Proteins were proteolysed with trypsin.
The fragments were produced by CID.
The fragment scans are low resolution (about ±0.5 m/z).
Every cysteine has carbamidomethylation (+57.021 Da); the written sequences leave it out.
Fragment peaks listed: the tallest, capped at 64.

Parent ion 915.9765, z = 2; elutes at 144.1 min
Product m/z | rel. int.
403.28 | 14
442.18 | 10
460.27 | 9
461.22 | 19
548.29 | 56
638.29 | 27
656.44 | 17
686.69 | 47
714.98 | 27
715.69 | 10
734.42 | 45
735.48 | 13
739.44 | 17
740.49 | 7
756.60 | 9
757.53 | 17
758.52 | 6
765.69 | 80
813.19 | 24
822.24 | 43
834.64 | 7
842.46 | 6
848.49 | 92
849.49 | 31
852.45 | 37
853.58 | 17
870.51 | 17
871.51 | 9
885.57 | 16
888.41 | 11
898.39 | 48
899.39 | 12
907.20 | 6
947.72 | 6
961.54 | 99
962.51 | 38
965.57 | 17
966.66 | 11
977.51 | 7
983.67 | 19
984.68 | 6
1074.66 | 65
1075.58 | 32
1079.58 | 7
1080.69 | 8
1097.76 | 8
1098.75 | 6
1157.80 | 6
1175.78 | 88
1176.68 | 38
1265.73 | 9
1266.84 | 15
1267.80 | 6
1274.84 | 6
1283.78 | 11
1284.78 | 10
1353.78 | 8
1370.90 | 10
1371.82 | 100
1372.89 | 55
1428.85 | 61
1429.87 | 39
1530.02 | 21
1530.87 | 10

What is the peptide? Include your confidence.
GMLTGPVTILNWSFER(+10)
Posterior probability: 0.99

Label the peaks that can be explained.
* 1371.82 = y11
* 961.54 = y7
* 848.49 = y6
* 1175.78 = y9
* 765.69 = y13++
* 1074.66 = y8
* 1428.85 = y12
* 548.29 = y4
* 1372.89 = y11 iso1
* 686.69 = y11++
* 734.42 = y5
* 822.24 = y14++
* 1429.87 = y12 iso1
* 1176.68 = y9 iso1
* 962.51 = y7 iso1
* 1075.58 = y8 iso1
* 849.49 = y6 iso1
* 638.29 = b7-H2O or y10++
* 714.98 = y12++
* 813.19 = y14-H2O++
* 1530.02 = y13
* 983.67 = b10
* 461.22 = y3
* 870.51 = b9
* 656.44 = b7
* 965.57 = b10-H2O
* 739.44 = b8-H2O
* 757.53 = b8
* 1266.84 = b12-NH3
* 403.28 = b4
* 735.48 = y5 iso1
* 966.66 = b10-H2O iso1
* 1283.78 = b12
* 442.18 = b5-H2O
* 1530.87 = y13 iso1
* 1284.78 = b12 iso1
* 1370.90 = b13
* 1265.73 = b12-H2O
* 756.60 = y13-H2O++
* 871.51 = b9 iso1
* 460.27 = b5
* 1353.78 = b13-NH3 or y11-H2O
* 1097.76 = b11
* 1080.69 = b11-NH3
* 1079.58 = b11-H2O
* 984.68 = b10 iso1
* 1098.75 = b11 iso1
* 1267.80 = b12-NH3 iso1
* 1157.80 = y9-H2O
* 907.20 = p-H2O++
* 758.52 = b8 iso1
* 1274.84 = y10

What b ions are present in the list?
b4, b5, b7, b8, b9, b10, b11, b12 and b13.